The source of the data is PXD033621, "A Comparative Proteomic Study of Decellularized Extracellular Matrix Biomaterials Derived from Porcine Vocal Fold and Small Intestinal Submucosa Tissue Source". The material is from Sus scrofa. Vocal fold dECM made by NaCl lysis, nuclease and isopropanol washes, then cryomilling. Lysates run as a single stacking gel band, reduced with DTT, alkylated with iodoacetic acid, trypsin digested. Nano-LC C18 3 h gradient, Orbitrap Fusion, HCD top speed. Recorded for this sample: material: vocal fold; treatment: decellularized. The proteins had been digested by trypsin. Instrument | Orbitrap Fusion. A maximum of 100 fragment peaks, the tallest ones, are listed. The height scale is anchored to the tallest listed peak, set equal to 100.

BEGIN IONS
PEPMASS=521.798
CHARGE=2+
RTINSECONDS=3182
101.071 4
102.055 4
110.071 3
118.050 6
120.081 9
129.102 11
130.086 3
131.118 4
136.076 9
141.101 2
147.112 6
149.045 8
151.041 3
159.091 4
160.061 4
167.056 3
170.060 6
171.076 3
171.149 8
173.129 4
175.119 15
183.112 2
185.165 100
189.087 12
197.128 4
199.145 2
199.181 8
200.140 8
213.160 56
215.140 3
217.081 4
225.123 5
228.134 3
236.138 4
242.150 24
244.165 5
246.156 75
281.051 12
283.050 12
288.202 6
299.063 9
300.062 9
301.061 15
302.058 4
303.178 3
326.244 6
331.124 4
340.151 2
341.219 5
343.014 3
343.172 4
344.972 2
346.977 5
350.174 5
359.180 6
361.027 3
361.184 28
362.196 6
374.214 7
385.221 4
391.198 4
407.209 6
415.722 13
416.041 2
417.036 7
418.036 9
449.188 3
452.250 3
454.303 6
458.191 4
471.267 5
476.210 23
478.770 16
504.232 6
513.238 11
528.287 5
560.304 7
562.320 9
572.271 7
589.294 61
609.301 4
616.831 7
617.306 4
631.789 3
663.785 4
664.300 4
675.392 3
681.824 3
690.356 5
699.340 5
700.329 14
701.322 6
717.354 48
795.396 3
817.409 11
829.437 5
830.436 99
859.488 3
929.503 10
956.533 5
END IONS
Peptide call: IVLQIDN[+0.9840]AR [probable, 85%]; alternatively LVLQIDN[+0.9840]AR [outside chance, 15%]
Mass alone cannot separate the I and L versions.
Mods: deamidation on N7; Chemical formula: C45H79N13O15; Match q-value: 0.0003; Precursor neutral mass: 1041.581 Da; Order not fixed by the main ion series: none
Peak identities, taking the likeliest candidate: 175.119 -> y(1) | 246.156 -> y(2) | 361.184 -> y(3) | 476.210 -> y(4) | 589.294 -> y(5) | 717.354 -> y(6) | 359.180 -> y(6)^2+ | 830.436 -> y(7) | 415.722 -> y(7)^2+ | 929.503 -> y(8) | 213.160 -> b(2) | 326.244 -> b(3) | 454.303 -> b(4) | 343.172 -> y(3)-18 | 572.271 -> y(5)-17 | 699.340 -> y(6)-18 | 700.329 -> y(6)-17 | 350.174 -> y(6)-18^2+ | 407.209 -> y(7)-17^2+ | 185.165 -> a(2) | 242.150 -> internal-LQ | 341.219 -> internal-VLQ | 101.071 -> imm. Q